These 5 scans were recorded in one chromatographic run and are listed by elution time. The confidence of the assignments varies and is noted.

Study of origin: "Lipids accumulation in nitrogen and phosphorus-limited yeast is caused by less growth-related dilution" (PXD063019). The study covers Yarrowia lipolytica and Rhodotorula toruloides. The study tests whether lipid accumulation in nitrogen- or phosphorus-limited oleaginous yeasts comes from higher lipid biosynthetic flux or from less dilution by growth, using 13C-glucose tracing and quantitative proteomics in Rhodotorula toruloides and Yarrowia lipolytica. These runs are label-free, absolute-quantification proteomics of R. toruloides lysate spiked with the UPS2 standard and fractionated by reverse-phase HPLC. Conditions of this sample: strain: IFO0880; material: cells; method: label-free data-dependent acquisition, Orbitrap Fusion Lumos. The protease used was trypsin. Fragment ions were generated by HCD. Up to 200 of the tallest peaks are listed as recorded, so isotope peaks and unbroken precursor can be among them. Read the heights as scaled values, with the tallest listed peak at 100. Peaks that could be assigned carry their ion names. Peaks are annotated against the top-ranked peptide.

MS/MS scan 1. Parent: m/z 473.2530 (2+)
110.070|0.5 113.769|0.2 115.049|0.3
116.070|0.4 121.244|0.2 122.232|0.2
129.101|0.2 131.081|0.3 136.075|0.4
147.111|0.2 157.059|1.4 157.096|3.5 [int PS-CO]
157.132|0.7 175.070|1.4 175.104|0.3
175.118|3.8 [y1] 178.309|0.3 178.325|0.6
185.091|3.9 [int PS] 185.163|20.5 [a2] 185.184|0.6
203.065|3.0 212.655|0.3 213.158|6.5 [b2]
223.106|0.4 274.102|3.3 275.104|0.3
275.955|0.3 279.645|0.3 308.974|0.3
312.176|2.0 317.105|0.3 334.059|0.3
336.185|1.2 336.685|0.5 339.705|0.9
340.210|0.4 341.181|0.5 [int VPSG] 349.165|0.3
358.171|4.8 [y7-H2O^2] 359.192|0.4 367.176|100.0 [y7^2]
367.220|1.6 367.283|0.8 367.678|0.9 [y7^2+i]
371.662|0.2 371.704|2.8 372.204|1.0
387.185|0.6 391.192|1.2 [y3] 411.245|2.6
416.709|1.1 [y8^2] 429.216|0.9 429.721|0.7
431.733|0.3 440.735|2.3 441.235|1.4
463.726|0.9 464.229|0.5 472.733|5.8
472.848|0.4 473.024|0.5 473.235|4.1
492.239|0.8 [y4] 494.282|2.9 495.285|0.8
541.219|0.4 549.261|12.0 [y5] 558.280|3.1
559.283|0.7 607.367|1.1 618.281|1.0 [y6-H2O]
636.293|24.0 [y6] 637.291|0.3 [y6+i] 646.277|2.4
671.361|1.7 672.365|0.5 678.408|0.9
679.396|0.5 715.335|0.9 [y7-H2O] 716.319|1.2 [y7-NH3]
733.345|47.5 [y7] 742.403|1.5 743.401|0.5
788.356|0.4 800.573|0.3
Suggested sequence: LVPSGTSER (98%)
Modified residues: none | Elemental formula: C39H68N12O15 | Calculated monoisotopic mass: 944.4927 Da | Error: -1.3 ppm | Intensity explained: 78% | Protein: Uncharacterized protein (FGENESH: predicted gene_17.113, A0A0K3CP54)

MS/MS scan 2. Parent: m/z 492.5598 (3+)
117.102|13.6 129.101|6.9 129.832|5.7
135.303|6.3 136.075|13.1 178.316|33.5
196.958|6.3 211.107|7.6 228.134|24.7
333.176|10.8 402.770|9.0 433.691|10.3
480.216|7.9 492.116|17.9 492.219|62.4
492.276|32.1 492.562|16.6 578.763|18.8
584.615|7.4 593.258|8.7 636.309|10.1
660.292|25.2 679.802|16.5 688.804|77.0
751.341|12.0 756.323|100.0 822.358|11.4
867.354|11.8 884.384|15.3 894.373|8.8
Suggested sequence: no peptide assigned

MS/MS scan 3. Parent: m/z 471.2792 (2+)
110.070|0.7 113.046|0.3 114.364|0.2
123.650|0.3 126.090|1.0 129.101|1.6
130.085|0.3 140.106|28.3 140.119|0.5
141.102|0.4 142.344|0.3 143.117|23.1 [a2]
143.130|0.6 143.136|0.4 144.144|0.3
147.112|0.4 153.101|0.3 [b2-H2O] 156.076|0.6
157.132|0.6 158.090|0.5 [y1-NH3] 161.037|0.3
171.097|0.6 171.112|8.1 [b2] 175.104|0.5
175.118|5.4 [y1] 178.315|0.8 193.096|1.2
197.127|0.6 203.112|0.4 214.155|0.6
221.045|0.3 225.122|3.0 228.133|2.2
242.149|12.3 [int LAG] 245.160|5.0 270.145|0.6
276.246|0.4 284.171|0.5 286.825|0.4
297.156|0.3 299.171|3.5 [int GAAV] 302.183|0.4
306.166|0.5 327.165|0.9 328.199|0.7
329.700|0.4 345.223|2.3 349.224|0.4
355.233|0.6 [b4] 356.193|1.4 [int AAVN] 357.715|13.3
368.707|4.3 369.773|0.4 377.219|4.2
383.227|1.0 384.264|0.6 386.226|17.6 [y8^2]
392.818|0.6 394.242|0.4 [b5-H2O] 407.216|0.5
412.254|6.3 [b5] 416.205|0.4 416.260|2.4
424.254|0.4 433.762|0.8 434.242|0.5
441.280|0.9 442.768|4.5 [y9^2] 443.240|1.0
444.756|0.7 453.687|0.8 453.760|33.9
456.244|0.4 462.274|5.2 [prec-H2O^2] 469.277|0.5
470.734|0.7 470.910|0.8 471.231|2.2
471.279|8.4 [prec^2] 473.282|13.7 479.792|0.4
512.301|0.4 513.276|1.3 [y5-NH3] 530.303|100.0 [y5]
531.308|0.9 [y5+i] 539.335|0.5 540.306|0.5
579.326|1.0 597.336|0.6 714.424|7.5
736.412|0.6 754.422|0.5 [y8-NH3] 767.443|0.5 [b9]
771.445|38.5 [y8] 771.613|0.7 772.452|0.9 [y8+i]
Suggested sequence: GILAGAAVNR (25%)

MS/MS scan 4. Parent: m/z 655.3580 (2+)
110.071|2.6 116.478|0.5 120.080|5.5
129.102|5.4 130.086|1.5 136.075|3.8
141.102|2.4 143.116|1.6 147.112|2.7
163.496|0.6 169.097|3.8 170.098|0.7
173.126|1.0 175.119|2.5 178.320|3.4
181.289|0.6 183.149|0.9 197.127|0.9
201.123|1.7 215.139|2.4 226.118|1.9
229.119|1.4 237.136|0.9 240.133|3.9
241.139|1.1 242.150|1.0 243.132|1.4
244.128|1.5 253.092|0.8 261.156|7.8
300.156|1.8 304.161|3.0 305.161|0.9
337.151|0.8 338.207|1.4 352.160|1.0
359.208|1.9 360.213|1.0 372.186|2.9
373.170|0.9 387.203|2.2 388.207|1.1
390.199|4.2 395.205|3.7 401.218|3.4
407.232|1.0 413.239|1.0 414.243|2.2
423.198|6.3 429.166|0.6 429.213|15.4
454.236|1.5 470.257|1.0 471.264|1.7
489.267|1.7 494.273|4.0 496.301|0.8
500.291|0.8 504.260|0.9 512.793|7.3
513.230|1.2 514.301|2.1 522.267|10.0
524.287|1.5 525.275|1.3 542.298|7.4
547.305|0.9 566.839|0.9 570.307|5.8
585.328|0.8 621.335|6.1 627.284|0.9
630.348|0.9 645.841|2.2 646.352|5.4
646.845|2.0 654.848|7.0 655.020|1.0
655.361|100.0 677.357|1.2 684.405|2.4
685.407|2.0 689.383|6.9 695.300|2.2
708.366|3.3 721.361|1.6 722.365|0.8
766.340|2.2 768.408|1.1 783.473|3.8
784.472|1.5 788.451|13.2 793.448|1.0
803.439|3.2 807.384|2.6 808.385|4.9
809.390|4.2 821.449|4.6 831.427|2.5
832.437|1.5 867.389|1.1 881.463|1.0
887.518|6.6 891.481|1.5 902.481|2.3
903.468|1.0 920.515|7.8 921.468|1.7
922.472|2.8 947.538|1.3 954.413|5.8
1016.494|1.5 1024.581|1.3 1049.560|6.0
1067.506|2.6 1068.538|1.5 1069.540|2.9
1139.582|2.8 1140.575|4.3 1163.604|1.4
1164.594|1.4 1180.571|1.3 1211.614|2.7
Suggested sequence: unknown

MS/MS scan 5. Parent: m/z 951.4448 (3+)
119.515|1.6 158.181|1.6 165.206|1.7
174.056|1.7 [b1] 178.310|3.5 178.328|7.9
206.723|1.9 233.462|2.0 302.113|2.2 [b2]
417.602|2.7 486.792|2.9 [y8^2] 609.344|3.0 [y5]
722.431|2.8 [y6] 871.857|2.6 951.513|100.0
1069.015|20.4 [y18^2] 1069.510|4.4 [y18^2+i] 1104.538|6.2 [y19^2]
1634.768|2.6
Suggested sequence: [Acetyl]-MQSQQAPPMHPDDYPDIHLPSHLR (90%)
Modified residues: acetylation on the N-terminus | Elemental formula: C124H186N36O38S2 | Calculated monoisotopic mass: 2851.3170 Da | Error: -1.6 ppm | Intensity explained: 25%